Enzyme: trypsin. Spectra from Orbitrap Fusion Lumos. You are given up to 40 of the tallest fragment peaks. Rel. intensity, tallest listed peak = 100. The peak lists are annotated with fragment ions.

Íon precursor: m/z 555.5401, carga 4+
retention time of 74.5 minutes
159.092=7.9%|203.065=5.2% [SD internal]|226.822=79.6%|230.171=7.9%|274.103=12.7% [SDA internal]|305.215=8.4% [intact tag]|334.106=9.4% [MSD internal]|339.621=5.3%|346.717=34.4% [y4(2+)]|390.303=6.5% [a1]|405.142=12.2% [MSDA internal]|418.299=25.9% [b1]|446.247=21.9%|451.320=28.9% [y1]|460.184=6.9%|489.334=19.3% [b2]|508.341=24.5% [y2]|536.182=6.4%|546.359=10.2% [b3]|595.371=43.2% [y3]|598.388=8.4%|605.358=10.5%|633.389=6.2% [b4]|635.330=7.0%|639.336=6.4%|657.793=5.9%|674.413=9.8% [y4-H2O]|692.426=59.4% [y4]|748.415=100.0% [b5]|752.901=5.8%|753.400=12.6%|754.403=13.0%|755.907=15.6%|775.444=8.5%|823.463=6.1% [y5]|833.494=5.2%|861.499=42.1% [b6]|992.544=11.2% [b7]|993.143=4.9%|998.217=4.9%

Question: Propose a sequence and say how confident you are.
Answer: [TMTpro]-IAGSDIMMSDAMPSGK[TMTpro]
Chance of being right: 99%
Lower-ranked matches: -

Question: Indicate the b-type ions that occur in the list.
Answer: b1, b2, b3, b4, b5, b6 and b7.

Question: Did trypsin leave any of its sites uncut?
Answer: No missed sites.